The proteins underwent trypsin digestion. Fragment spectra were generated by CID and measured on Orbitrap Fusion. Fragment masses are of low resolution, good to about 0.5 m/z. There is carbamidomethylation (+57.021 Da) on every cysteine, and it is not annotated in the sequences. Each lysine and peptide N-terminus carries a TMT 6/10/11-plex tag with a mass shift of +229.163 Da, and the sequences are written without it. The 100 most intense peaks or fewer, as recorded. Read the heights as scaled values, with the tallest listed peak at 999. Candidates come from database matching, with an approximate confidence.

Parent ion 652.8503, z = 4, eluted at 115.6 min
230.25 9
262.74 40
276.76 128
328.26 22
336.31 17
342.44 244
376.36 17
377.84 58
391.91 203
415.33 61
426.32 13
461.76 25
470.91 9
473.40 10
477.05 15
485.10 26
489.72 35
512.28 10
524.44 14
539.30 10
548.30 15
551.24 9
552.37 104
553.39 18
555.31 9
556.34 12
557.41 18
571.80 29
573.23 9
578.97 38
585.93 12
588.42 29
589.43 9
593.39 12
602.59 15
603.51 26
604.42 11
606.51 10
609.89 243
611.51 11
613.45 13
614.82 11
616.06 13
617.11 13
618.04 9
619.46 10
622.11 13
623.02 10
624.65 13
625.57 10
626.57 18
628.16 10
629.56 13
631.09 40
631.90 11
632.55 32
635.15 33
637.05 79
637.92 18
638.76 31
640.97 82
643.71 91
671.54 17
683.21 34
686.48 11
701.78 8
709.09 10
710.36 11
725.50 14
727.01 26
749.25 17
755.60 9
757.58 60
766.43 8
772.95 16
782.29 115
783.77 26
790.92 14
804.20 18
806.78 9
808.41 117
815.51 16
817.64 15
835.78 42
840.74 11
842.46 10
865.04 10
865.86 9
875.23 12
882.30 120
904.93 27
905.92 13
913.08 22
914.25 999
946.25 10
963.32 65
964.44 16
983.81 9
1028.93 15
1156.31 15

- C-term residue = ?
  Arginine, written R.

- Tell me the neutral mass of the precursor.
  M = (m/z − 1.00728) × 4 = 2607.372 Da.

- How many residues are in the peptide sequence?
  It has 20 residues.

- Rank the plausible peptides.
  1. GAGHMVPTDKPLAAFTM(ox)FSR (0.99)

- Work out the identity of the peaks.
  757.58,y11^2
914.25,y14^2
609.89,y14^3
415.33,b3
552.37,b4
276.76,b4^2
683.21,b5
342.44,b5^2
782.29,b6
391.91,b6^2
727.01,b10^2
904.93,y14-H2O^2
553.39,b4 isotope

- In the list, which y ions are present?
  y11 and y14.

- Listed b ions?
  b3, b4, b5, b6 and b10.

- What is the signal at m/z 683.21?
  m/z 683.21 corresponds to b5, i.e. the first 5 residues (GAGHM), charge 1+.